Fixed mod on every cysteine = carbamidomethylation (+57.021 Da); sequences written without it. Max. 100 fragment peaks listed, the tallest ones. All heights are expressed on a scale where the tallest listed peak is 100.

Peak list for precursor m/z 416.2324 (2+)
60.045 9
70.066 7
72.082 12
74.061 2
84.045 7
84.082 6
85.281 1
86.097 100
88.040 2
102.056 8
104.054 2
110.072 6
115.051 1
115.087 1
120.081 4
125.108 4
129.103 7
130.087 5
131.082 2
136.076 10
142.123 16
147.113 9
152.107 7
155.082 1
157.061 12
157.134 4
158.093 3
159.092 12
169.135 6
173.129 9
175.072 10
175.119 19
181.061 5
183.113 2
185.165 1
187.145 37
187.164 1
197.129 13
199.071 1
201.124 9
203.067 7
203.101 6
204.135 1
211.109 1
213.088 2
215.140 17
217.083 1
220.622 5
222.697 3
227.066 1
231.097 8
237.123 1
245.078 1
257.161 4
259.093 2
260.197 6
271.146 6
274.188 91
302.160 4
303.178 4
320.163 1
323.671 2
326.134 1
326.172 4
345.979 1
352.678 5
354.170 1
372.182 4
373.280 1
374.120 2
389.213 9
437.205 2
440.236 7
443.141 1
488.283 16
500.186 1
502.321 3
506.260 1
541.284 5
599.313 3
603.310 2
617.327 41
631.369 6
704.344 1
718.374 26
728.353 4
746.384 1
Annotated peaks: [(175.119, "y1 +R"), (274.188, "y2 +V"), (389.213, "y3 +D"), (488.283, "y4 +V"), (617.327, "y5 +E"), (718.374, "y6 +T"), (215.140, "b2 +LT"), (158.093, "y1-NH3"), (257.161, "y2-NH3"), (599.313, "y5-H2O"), (197.129, "b2-H2O"), (326.172, "b3-H2O"), (187.145, "a2"), (203.101, "int TE-CO"), (213.088, "int TE-H2O"), (231.097, "int TE"), (72.082, "imm V"), (74.061, "imm T"), (84.045, "imm E-H2O"), (86.097, "imm L/I"), (88.040, "imm D"), (102.056, "imm E")]
Ranking:
#1 LTEVDVR [confident]
Mods: none
Intensity explained: 61%
Backbone bonds with an ion: 6 of 6
Stretches of unproven order: none

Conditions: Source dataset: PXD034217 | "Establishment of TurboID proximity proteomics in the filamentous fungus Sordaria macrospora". Taxon: Sordaria macrospora. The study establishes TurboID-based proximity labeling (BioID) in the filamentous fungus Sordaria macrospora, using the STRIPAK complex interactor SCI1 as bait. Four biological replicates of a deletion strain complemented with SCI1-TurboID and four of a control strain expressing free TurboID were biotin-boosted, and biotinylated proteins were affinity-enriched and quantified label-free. Recorded for this sample: material: mycelium; medium: Sordaria Westergaard's medium with 50 nM biotin and 40 mg/L arginine; time: 4 days growth; treatment: biotin boost 10 µM, 30 min; extract: biotin affinity purification (Strep-Tactin). The peptides come from proteins digested with trypsin. The measurements were made on Q Exactive HF. Multiply charged fragments may be listed at their singly charged m/z, since the data were charge-deconvoluted.